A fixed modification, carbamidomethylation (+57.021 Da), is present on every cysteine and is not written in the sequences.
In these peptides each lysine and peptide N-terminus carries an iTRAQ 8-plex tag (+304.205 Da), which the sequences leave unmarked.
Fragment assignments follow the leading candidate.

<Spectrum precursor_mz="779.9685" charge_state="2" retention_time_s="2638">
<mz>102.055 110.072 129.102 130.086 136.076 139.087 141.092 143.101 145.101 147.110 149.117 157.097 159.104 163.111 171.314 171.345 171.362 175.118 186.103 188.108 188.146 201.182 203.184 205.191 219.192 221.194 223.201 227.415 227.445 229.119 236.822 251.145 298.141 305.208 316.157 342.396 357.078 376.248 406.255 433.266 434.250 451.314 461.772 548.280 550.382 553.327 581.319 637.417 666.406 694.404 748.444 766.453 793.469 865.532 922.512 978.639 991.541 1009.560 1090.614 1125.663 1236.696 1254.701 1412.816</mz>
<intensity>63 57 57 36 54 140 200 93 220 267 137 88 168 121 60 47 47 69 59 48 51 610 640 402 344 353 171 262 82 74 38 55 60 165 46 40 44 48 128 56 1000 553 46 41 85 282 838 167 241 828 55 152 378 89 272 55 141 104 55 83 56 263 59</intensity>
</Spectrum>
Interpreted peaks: 451.314 = y1 +K; 550.382 = y2 +V; 637.417 = y3 +S; 766.453 = y4 +E; 865.532 = y5 +V; 433.266 = y5^2+; 1125.663 = y7 +FL; 434.250 = b1 +E; 581.319 = b2 +F; 694.404 = b3 +L; 793.469 = b4 +V; 922.512 = b5 +E; 748.444 = y4-H2O; 991.541 = b6-H2O; 1090.614 = b7-H2O; 406.255 = a1; 553.327 = a2; 666.406 = a3; 102.055 = E immonium; 305.208 = tag ion
Top hit: EFLVESVK
ID confidence: 0.99
Could also be: -
Modified residues: only the fixed ones | Mass error: -0.2 ppm | Explained intensity: 49% | Bond coverage: 7 of 7 | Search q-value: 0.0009 | Observed mass: 1557.922 Da | Residues the ladder does not order: none

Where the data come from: Organism(s): Capra hircus. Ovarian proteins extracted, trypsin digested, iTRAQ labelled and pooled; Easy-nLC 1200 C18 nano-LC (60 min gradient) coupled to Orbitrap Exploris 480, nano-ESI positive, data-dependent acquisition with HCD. Experimental condition: strain: Anhui white goat; material: ovary; itraq mix: prepubertal and pubertal ovaries. Digestion was done with trypsin.